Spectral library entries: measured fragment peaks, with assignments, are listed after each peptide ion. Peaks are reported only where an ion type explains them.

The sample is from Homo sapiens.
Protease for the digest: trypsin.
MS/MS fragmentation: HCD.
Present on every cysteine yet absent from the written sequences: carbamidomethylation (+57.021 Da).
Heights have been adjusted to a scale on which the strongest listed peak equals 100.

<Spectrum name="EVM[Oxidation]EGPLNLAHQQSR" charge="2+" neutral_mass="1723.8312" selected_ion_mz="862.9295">
<peaks>
<Peak mz="175.120" intensity="10" label="y1+"/>
<Peak mz="201.125" intensity="22" label="a2+"/>
<Peak mz="262.153" intensity="23" label="y2+"/>
<Peak mz="277.087" intensity="12" label="int. M[Oxidation]E"/>
<Peak mz="325.189" intensity="9" label="int. PLN"/>
<Peak mz="334.108" intensity="9" label="int. M[Oxidation]EG"/>
<Peak mz="358.145" intensity="50" label="b3-H2O+"/>
<Peak mz="390.214" intensity="25" label="y3+"/>
<Peak mz="518.272" intensity="69" label="y4+"/>
<Peak mz="582.321" intensity="25" label="y10++"/>
<Peak mz="610.838" intensity="48" label="y11++"/>
<Peak mz="655.332" intensity="100" label="y5+"/>
<Peak mz="716.877" intensity="9" label="y13-CH4SO++"/>
<Peak mz="726.371" intensity="94" label="y6+"/>
<Peak mz="748.875" intensity="23" label="y13++"/>
<Peak mz="822.431" intensity="60" label="y7-NH3+"/>
<Peak mz="830.928" intensity="31" label="precursor-CH4SO++"/>
<Peak mz="839.458" intensity="54" label="y7+"/>
<Peak mz="853.926" intensity="26" label="precursor-H2O++"/>
<Peak mz="854.426" intensity="36" label="precursor-NH3++"/>
<Peak mz="953.501" intensity="57" label="y8+"/>
<Peak mz="1163.643" intensity="63" label="y10+"/>
<Peak mz="1220.658" intensity="45" label="y11+"/>
<Peak mz="1349.714" intensity="31" label="y12+"/>
</peaks>
</Spectrum>
Est. probability: 99%

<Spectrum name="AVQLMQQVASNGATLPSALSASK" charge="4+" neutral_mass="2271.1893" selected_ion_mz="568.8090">
<peaks>
<Peak mz="129.067" intensity="8" label="int. GA"/>
<Peak mz="129.103" intensity="16" label="y1-H2O+"/>
<Peak mz="143.119" intensity="40" label="a2+"/>
<Peak mz="157.098" intensity="9" label="int. PS-CO"/>
<Peak mz="167.083" intensity="8" label="int. PS-H2O"/>
<Peak mz="171.114" intensity="25" label="b2+"/>
<Peak mz="185.093" intensity="10" label="int. PS"/>
<Peak mz="234.147" intensity="11" label="y2+"/>
<Peak mz="238.120" intensity="11" label="int. PSA-H2O"/>
<Peak mz="256.131" intensity="11" label="int. PSA"/>
<Peak mz="257.127" intensity="7" label="int. QQ"/>
<Peak mz="259.106" intensity="8" label="int. SNG"/>
<Peak mz="260.109" intensity="10" label="int. MQ"/>
<Peak mz="299.173" intensity="54" label="b3+"/>
<Peak mz="369.217" intensity="7" label="int. LPSA"/>
<Peak mz="373.193" intensity="8" label="int. QLM"/>
<Peak mz="380.716" intensity="54" label="y8++"/>
<Peak mz="392.217" intensity="25" label="y4+"/>
<Peak mz="412.260" intensity="29" label="b4+"/>
<Peak mz="505.302" intensity="13" label="y5+"/>
<Peak mz="543.301" intensity="18" label="b5+"/>
<Peak mz="576.340" intensity="20" label="y6+"/>
<Peak mz="663.372" intensity="35" label="y7+"/>
<Peak mz="671.359" intensity="8" label="b6+"/>
<Peak mz="742.416" intensity="16" label="y8-H2O+"/>
<Peak mz="760.426" intensity="100" label="y8+"/>
<Peak mz="799.421" intensity="11" label="b7+"/>
<Peak mz="974.560" intensity="8" label="y10+"/>
</peaks>
</Spectrum>
Est. probability: 99%